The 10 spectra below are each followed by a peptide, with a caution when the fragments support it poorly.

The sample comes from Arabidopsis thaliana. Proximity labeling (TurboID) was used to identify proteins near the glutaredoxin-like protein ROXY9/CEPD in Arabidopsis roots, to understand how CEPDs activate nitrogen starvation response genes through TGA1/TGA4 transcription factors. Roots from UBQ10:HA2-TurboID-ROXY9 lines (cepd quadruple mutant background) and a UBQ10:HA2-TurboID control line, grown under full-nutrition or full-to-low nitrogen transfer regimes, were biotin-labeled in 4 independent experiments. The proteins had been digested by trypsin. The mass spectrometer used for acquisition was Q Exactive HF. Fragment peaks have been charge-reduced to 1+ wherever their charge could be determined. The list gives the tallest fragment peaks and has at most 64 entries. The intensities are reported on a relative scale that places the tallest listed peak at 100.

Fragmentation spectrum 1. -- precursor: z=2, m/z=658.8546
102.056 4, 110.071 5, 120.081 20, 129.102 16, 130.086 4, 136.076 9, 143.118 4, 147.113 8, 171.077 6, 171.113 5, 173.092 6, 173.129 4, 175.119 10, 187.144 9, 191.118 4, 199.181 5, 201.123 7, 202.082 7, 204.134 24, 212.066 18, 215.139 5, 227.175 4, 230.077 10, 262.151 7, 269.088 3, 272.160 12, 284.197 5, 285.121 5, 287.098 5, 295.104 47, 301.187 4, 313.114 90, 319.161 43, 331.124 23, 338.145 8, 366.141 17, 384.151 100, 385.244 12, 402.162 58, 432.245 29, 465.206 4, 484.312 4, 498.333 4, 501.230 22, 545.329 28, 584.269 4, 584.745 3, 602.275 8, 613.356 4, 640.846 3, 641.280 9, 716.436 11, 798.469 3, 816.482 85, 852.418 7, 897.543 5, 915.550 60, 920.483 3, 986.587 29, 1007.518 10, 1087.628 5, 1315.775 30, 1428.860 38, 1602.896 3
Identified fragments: 129.102 -> y(1)-18, 130.086 -> y(1)-17, 143.118 -> AV-28 internal, 147.113 -> y(1), 171.113 -> AV internal, 173.092 -> TA internal, 173.129 -> VT-28 internal, 199.181 -> IL-28 internal, 201.123 -> VT internal, 202.082 -> a(3), 204.134 -> y(2), 212.066 -> b(3)-18, 227.175 -> IL internal, 230.077 -> b(3), 272.160 -> TAV internal, 284.197 -> GIL internal, 313.114 -> b(4)-18, 319.161 -> y(3), 331.124 -> b(4), 384.151 -> b(5)-18, 385.244 -> TGIL internal, 402.162 -> b(5), 432.245 -> y(4), 501.230 -> b(6), 545.329 -> y(5), 584.269 -> b(7)-18, 602.275 -> b(7), 798.469 -> y(8)-18, 816.482 -> y(8), 897.543 -> y(9)-18, 915.550 -> y(9), 986.587 -> y(10), 1087.628 -> y(11)
Top candidate: (fo)-GGSTAVTGILIDGK
Chance of being right: 85%
Next best: GGS(fo)TAVTGILIDGK, probability 5%
The site of the modification is ambiguous.
PTMs: formylation on the N-terminus
Error: -2.8 ppm
Explained intensity: 71%
Bonds covered: 10 of 13
Neutral mass: 1315.695 Da

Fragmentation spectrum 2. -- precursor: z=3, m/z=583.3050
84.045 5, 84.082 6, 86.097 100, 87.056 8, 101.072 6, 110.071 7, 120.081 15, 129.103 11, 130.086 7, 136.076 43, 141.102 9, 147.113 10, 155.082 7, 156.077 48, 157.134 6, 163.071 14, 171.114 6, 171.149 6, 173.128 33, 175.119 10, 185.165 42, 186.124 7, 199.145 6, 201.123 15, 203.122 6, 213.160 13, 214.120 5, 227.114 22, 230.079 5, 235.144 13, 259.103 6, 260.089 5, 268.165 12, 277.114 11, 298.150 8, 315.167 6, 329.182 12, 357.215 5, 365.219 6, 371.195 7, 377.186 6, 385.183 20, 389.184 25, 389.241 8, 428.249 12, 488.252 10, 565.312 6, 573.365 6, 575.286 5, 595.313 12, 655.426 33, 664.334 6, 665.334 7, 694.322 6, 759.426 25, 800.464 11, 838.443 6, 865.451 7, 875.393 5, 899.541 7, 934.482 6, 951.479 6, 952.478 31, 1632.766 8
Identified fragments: 84.045 -> E-18 immonium, 84.082 -> K-17 immonium, 86.097 -> L/I immonium, 101.072 -> Q immonium, 129.103 -> y(1)-18, 130.086 -> y(1)-17, 136.076 -> Y immonium, 141.102 -> a(2), 147.113 -> y(1), 371.195 -> IGEA internal, 389.241 -> y(3), 428.249 -> y(8)-17^2, 573.365 -> y(5), 694.322 -> b(8)-18, 759.426 -> y(7), 838.443 -> y(16)^2, 875.393 -> b(9)
Top candidate: APGDVQGSYIGEAIIEK with an M+1 precursor
Chance of being right: 80%
Next best: anything else, probability 20%
Neutral mass: 1746.893 Da (M+1 peak)

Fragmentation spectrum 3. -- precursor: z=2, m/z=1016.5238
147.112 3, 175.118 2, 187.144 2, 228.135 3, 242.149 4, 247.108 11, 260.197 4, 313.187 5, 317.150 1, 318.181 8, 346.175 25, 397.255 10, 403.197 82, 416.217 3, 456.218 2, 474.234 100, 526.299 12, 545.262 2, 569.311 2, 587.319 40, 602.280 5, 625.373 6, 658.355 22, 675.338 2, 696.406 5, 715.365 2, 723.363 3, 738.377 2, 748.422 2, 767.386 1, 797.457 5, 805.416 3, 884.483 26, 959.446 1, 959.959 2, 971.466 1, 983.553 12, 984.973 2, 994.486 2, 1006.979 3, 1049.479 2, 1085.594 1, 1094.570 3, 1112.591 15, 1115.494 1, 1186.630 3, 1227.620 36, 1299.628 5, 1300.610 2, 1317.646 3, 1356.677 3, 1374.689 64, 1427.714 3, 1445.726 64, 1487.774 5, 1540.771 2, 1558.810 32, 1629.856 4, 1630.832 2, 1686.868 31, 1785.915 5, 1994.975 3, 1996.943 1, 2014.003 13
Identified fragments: 147.112 -> y(1), 228.135 -> AVG internal, 242.149 -> GAL internal, 247.108 -> b(2), 260.197 -> y(2), 313.187 -> GALA internal, 318.181 -> a(3), 346.175 -> b(3), 397.255 -> y(3), 403.197 -> b(4), 474.234 -> b(5), 526.299 -> y(4), 569.311 -> b(6)-18, 587.319 -> b(6), 658.355 -> b(7), 696.406 -> y(6), 723.363 -> y(13)^2, 797.457 -> y(7), 805.416 -> b(8), 884.483 -> y(8), 983.553 -> y(9), 1112.591 -> y(10), 1227.620 -> y(11), 1356.677 -> y(12)-18, 1374.689 -> y(12), 1427.714 -> y(13)-18, 1445.726 -> y(13), 1558.810 -> y(14), 1629.856 -> y(15), 1686.868 -> y(16)
Top candidate: (fo)-FAVGALAFDEVSTAVEHLK
Chance of being right: 90%
PTMs: formylation on the N-terminus
Error: +0.9 ppm
Explained intensity: 87%
Bonds covered: 16 of 18
Neutral mass: 2031.033 Da

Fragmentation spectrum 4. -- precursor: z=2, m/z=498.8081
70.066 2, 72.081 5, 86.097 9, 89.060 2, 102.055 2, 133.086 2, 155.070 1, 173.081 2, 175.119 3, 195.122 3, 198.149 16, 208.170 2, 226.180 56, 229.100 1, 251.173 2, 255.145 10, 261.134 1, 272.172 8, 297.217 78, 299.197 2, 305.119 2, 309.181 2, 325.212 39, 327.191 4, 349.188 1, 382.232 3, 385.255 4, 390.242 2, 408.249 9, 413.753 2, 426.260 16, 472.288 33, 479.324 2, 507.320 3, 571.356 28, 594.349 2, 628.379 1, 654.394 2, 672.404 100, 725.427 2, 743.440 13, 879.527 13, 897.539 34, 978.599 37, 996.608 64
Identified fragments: 70.066 -> P immonium, 175.119 -> y(1), 255.145 -> y(2)-17, 272.172 -> y(2), 472.288 -> b(4), 996.608 -> parent
Top candidate: (cam)-KGKTRPPR
Chance of being right: 15%
Next best: K(cam)GKTRPPR, probability 15%; KGK(cam)TRPPR, probability 5%; anything else, probability 65%
The site of the modification is ambiguous.
Neutral mass: 995.602 Da

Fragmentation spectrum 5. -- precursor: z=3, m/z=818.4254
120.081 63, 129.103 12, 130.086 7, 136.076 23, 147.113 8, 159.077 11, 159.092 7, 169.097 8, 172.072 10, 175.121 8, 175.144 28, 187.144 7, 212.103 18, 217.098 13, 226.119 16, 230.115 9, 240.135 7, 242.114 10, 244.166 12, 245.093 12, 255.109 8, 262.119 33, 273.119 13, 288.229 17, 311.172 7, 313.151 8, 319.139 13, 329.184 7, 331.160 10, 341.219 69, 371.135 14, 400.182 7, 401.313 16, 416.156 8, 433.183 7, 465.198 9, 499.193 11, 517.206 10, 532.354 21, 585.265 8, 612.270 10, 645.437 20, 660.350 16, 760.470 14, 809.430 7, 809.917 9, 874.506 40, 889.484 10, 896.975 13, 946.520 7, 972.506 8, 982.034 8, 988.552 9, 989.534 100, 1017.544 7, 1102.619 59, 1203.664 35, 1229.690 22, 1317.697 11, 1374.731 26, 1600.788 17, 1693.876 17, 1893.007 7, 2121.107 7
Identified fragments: 129.103 -> y(1)-18, 130.086 -> y(1)-17, 136.076 -> Y immonium, 147.113 -> y(1), 159.077 -> b(2), 212.103 -> b(3)-18, 230.115 -> b(3), 244.166 -> y(2), 313.151 -> b(4)-18, 329.184 -> SAAV internal, 331.160 -> b(4), 341.219 -> y(3), 400.182 -> b(5)-18, 465.198 -> VSDY internal, 896.975 -> y(16)^2, 946.520 -> y(17)^2, 982.034 -> y(18)^2, 1017.544 -> y(19)^2, 1229.690 -> y(11), 1693.876 -> y(15), 2121.107 -> y(20)
Top candidate: ASATSAAVVSDYVGYLEKGQIPPK with an M+2 precursor
Chance of being right: 99%
PTMs: none
Explained intensity: 27%
Bonds covered: 12 of 23
Neutral mass: 2452.254 Da (M+2 peak)

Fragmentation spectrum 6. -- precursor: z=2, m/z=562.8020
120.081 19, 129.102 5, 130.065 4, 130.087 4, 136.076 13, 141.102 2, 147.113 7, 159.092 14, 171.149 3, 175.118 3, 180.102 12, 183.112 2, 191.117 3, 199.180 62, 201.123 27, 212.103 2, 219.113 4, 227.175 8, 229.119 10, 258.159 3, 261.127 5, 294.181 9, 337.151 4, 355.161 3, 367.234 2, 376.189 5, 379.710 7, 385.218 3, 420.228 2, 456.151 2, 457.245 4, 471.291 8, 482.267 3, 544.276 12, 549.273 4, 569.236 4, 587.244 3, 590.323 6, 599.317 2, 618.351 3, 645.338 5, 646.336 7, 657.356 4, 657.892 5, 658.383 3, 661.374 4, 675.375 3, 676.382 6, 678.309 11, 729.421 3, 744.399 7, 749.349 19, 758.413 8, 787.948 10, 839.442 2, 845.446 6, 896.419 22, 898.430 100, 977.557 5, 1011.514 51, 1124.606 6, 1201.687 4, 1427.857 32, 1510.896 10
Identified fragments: 120.081 -> F immonium, 129.102 -> y(1)-18, 130.087 -> y(1)-17, 136.076 -> Y immonium, 147.113 -> y(1), 183.112 -> SI-18 internal, 199.180 -> a(2), 201.123 -> SI internal, 227.175 -> b(2), 294.181 -> y(2), 355.161 -> ID(-h2o)GS internal, 457.245 -> y(3), 544.276 -> y(4), 657.356 -> y(5), 744.399 -> y(6), 898.430 -> y(8), 1011.514 -> y(9), 1124.606 -> parent
Top candidate: LID(-h2o)GSISYFK
Chance of being right: 85%
Next best: anything else, probability 15%
PTMs: dehydration on D3
Error: -1.7 ppm
Explained intensity: 54%
Bonds covered: 8 of 9
Neutral mass: 1123.589 Da

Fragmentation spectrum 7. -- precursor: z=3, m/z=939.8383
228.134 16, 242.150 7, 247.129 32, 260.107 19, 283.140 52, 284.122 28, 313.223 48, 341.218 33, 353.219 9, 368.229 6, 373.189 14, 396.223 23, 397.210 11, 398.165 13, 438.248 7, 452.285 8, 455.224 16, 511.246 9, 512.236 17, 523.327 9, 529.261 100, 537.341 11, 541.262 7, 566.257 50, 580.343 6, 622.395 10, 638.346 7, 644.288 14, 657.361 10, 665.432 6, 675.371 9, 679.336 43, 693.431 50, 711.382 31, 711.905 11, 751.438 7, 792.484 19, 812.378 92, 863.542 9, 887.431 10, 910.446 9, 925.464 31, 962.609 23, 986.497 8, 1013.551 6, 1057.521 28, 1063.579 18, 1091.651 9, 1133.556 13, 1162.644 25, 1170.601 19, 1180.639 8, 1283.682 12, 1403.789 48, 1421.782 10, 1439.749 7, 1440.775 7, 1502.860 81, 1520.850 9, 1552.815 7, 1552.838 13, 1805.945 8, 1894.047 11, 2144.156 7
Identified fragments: 228.134 -> b(3), 242.150 -> QI internal, 247.129 -> y(2), 260.107 -> MQ internal, 283.140 -> PGQ internal, 284.122 -> PAD internal, 313.223 -> a(4), 341.218 -> b(4), 353.219 -> PVGV internal, 373.189 -> MQI internal, 396.223 -> PGQL internal, 397.210 -> IPAD internal, 398.165 -> DPGQ internal, 452.285 -> QIIP internal, 511.246 -> y(5)-18, 512.236 -> y(5)-17, 523.327 -> PVGVVA internal, 529.261 -> y(5), 537.341 -> b(6), 566.257 -> PADPGQ internal, 644.288 -> y(6), 665.432 -> a(8), 693.431 -> b(8), 812.378 -> y(8), 863.542 -> b(10), 925.464 -> y(9), 962.609 -> b(11), 1091.651 -> b(12), 1403.789 -> b(15)-18, 1421.782 -> b(15), 1502.860 -> b(16)-18, 1520.850 -> b(16)
Top candidate: LGGIPVGVVAVETQTVMQIIPADPGQLD
Chance of being right: 99%
PTMs: none
Error: -2.2 ppm
Explained intensity: 69%
Bonds covered: 14 of 27
Neutral mass: 2816.493 Da

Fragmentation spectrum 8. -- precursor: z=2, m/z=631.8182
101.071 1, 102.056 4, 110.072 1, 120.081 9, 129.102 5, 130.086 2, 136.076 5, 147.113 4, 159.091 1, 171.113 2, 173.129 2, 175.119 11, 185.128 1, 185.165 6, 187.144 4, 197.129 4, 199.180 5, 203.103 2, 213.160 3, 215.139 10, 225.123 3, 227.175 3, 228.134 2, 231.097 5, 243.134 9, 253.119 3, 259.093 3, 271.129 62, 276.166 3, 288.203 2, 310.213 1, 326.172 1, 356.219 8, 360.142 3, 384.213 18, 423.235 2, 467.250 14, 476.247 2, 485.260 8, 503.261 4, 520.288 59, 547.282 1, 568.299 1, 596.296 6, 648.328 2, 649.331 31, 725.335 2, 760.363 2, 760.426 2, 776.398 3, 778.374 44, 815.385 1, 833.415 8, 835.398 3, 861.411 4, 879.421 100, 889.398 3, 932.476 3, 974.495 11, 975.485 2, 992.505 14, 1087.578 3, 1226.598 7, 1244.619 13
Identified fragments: 102.056 -> E immonium, 120.081 -> F immonium, 175.119 -> y(1), 187.144 -> LT-28 internal, 197.129 -> LT-18 internal, 199.180 -> LL-28 internal, 203.103 -> TE-28 internal, 215.139 -> LT internal, 227.175 -> LL internal, 231.097 -> TE internal, 243.134 -> a(2), 253.119 -> b(2)-18, 259.093 -> EE internal, 271.129 -> b(2), 276.166 -> y(2), 356.219 -> a(3), 360.142 -> TEE internal, 384.213 -> b(3), 423.235 -> y(3), 467.250 -> b(4)-18, 485.260 -> b(4), 503.261 -> y(4)-17, 520.288 -> y(4), 596.296 -> b(5)-18, 649.331 -> y(5), 725.335 -> b(6)-18, 760.363 -> y(6)-18, 778.374 -> y(6), 861.411 -> y(7)-18, 879.421 -> y(7), 974.495 -> y(8)-18, 975.485 -> y(8)-17, 992.505 -> y(8), 1087.578 -> y(9)-18
Top candidate: (fo)-ELLTEEPFTR
Chance of being right: 85%
Next best: anything else, probability 15%
PTMs: formylation on the N-terminus
Error: +2.2 ppm
Explained intensity: 84%
Bonds covered: 8 of 9
Neutral mass: 1261.622 Da

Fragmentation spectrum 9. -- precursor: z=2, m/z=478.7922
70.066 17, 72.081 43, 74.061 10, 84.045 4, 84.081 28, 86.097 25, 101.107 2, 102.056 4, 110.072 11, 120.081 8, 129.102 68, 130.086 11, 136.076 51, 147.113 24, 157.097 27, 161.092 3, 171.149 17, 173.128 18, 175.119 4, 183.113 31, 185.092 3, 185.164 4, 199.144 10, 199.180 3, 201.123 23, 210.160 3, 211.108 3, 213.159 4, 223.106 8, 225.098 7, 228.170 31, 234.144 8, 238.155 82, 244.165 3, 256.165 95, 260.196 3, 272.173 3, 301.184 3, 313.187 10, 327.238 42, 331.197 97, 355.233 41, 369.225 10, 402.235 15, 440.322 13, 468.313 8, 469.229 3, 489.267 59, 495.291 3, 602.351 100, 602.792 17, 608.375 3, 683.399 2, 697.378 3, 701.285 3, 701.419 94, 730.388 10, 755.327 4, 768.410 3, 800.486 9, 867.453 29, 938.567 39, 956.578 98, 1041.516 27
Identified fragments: 70.066 -> P immonium, 72.081 -> V immonium, 84.081 -> K-17 immonium, 86.097 -> L/I immonium, 101.107 -> K immonium, 129.102 -> a(1), 130.086 -> y(1)-17, 147.113 -> y(1), 157.097 -> b(1), 171.149 -> VV-28 internal, 173.128 -> IS-28 internal, 183.113 -> IS-18 internal, 185.092 -> PS internal, 185.164 -> VI-28 internal, 199.144 -> VV internal, 201.123 -> IS internal, 213.159 -> VI internal, 228.170 -> a(2), 234.144 -> y(2), 238.155 -> b(2)-18, 256.165 -> b(2), 313.187 -> y(3)-18, 327.238 -> a(3), 331.197 -> y(3), 355.233 -> b(3), 402.235 -> y(4), 440.322 -> a(4), 468.313 -> b(4), 489.267 -> y(5), 602.351 -> y(6), 608.375 -> b(6)-18, 701.419 -> y(7), 800.486 -> y(8), 956.578 -> parent
Top candidate: (fo)-KVVISAPSK
Chance of being right: 45%
Next best: K(fo)VVISAPSK, probability 40%
The site of the modification is ambiguous.
Neutral mass: 955.570 Da

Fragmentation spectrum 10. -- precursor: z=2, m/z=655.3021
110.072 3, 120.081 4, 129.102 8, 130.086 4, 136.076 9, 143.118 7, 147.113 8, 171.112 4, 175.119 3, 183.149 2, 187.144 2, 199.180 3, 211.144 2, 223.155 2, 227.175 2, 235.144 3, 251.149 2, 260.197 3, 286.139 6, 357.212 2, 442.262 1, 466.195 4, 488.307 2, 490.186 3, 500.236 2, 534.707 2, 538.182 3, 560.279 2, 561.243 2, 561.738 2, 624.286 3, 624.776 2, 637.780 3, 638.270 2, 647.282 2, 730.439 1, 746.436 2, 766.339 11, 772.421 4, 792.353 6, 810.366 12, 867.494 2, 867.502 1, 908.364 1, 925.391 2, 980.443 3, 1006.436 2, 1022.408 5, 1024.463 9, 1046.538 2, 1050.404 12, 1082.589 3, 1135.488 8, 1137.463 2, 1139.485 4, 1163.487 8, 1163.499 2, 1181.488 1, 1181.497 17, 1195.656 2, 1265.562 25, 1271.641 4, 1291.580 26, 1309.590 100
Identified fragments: 129.102 -> y(1)-18, 130.086 -> y(1)-17, 143.118 -> a(2), 147.113 -> y(1), 171.112 -> b(2), 260.197 -> y(2), 286.139 -> b(3), 442.262 -> y(4)-18, 538.182 -> b(5), 561.243 -> y(10)-18^2, 561.738 -> y(10)-17^2, 772.421 -> y(7), 908.364 -> y(8)-17, 925.391 -> y(8), 1022.408 -> a(10), 1024.463 -> y(9), 1050.404 -> b(10), 1135.488 -> a(11), 1139.485 -> y(10), 1163.487 -> b(11), 1309.590 -> parent
Top candidate: GLDVDPTNEALK, carrying a calcium ion in place of two protons (+37.947 Da) at an undetermined site
Chance of being right: 90%
Neutral mass: 1308.590 Da